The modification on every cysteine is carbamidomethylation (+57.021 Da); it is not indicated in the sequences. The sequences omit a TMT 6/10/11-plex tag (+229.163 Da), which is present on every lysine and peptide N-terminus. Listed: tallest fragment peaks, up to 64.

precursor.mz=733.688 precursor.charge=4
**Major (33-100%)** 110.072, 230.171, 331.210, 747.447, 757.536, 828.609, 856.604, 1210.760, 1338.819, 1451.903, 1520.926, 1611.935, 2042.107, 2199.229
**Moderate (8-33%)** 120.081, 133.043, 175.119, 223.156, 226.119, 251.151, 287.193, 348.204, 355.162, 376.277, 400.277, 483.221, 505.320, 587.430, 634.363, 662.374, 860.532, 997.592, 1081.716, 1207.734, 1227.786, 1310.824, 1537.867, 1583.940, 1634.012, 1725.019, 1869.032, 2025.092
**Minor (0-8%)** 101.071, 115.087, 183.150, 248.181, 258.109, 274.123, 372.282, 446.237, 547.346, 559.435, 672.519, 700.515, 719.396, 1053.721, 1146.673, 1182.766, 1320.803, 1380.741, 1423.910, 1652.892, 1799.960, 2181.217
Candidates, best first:
  KIGVPQEQLCLPLHILEEK [very high, 99%]
Modifications: only the fixed ones
Molecular formula: C125[13C]12H230N29[15N]3O35S
Bond coverage: 16 of 18
Taxon: Homo sapiens
Measured neutral mass: 2930.723 Da
Identified fragments: 101.071: imm(Q) | 110.072: imm(H) | 133.043: imm(C(cam)) | 223.156: internal LH-CO | 226.119: internal PQ | 230.171: tag ion | 251.151: internal LH | 258.109: internal QE | 274.123: internal LC | 348.204: internal PLH | 355.162: internal PQE | 376.277: y1 | 483.221: internal PQEQ | 505.320: y2 | 559.435: a1 | 587.430: b1 | 634.363: y3 | 672.519: a2 | 700.515: b2 | 747.447: y4 | 757.536: b3 | 828.609: a4 | 856.604: b4 | 860.532: y5 | 997.592: y6 | 1053.721: a6 | 1081.716: b6 | 1182.766: a7 | 1207.734: y8 | 1210.760: b7 | 1310.824: a8 | 1320.803: y9 | 1338.819: b8 | 1423.910: a9 | 1451.903: b9 | 1583.940: a10 | 1611.935: b10 | 1725.019: b11

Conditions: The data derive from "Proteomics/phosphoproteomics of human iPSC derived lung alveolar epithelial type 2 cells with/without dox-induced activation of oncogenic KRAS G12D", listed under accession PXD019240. The sample was taken from Homo sapiens. Protein cleavage by trypsin. Instrument of acquisition: Q Exactive HF-X. These are deconvoluted peaks, so an ion of higher charge, the precursor included, can appear at its 1+ m/z.